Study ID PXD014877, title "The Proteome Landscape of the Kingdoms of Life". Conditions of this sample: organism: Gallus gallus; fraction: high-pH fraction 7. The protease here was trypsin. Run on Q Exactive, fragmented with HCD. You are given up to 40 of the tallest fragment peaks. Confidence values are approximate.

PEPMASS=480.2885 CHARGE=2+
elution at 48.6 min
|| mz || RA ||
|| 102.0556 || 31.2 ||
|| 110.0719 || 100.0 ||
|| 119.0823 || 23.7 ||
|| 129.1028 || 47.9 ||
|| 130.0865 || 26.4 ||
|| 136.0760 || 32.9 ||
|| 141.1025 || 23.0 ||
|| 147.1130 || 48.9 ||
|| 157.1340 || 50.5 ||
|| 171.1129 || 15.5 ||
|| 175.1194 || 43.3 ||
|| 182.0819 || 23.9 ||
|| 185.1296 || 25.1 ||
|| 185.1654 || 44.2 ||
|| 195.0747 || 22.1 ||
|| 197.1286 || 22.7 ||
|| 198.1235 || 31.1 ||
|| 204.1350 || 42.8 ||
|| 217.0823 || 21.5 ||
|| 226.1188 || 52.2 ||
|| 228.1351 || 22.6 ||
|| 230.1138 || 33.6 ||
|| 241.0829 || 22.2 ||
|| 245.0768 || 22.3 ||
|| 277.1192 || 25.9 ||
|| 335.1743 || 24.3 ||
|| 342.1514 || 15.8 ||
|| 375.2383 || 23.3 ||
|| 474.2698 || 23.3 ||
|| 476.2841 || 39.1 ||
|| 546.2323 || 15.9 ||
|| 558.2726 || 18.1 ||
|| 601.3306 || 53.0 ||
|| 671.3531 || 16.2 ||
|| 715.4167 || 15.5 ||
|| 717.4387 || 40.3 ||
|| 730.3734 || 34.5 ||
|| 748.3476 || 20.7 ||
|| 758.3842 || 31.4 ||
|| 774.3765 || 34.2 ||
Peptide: GK[+57.0215]AVVLMGK
ID confidence: 0.70
Close rivals: [+57.0215]-GKAVVLMGK, 0.05
Same sequence; the site is what is uncertain.
Measured neutral mass: 958.562 Da
Fragment annotation for the first candidate: 147.1130 y1, 204.1350 y2, 335.1743 y3, 717.4387 y7, 129.1028 y1-H2O, 130.0865 y1-NH3, 226.1188 b2-NH3, 198.1235 b4-H2O 2+